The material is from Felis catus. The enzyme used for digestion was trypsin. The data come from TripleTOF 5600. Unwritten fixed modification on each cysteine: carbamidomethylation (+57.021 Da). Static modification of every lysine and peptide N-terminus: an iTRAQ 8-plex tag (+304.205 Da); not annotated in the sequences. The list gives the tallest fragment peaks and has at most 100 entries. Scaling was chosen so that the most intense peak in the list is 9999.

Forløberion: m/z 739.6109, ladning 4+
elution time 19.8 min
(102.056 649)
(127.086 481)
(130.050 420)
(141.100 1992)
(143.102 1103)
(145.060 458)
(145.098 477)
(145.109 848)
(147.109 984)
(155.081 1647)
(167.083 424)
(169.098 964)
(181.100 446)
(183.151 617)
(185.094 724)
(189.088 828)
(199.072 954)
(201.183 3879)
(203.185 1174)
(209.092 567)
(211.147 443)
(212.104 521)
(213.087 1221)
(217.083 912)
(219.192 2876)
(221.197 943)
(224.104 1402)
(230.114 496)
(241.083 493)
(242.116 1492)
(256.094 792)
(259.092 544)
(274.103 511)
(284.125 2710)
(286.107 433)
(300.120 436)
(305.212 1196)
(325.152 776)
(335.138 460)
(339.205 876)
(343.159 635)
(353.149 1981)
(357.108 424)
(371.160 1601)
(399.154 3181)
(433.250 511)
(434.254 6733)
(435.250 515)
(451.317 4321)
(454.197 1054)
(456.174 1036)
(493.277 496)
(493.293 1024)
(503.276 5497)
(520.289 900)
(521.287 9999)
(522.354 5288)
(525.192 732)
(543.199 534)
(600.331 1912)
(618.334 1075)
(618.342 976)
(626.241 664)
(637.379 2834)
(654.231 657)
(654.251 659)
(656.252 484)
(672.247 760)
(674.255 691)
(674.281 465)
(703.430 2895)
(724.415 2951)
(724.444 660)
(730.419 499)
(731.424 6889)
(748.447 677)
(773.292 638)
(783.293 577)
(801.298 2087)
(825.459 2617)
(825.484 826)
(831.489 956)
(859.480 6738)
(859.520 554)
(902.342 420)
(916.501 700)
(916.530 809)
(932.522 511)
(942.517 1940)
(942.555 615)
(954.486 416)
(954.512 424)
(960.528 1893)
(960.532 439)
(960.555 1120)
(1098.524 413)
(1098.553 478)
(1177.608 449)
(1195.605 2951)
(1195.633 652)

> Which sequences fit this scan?
ESPLQTPADDGSEEPGSETSDAK
Confidence: very strong
Lower-ranked matches: none in contention

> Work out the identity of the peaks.
451.32 [y1] | 522.35 [y2] | 637.38 [y3] | 724.42 [y4] | 825.46 [y5] | 954.51 [y6] | 1098.55 [y8] | 1195.61 [y9] | 434.25 [b1] | 521.29 [b2] | 618.34 [b3] | 731.42 [b4] | 859.48 [b5] | 960.53 [b6] | 1177.61 [y9-H2O] | 503.28 [b2-H2O] | 600.33 [b3-H2O] | 942.52 [b6-H2O] | 493.29 [a2] | 703.43 [a4] | 831.49 [a5] | 127.09 [int. PG-CO] | 141.10 [int. PA-CO] | 145.06 [int. GS] | 155.08 [int. PG] | 169.10 [int. PA] | 189.09 [int. TS] | 199.07 [int. SE-H2O] | 212.10 [int. QT-H2O] | 217.08 [int. SE] | 230.11 [int. QT] | 241.08 [int. EE-H2O] | 256.09 [int. GSE-H2O] | 259.09 [int. EE] | 274.10 [int. GSE] | 284.13 [int. PAD] | 456.17 [int. PADDG] | 543.20 [int. PADDGS] | 102.06 [E immonium] | 305.21 [tag ion]

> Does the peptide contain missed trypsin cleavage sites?
Zero.

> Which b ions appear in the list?
b1, b2, b3, b4, b5 and b6.

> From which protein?
Microtubule-associated protein (MAPT, A0ABI7XG37), residues 48 to 70.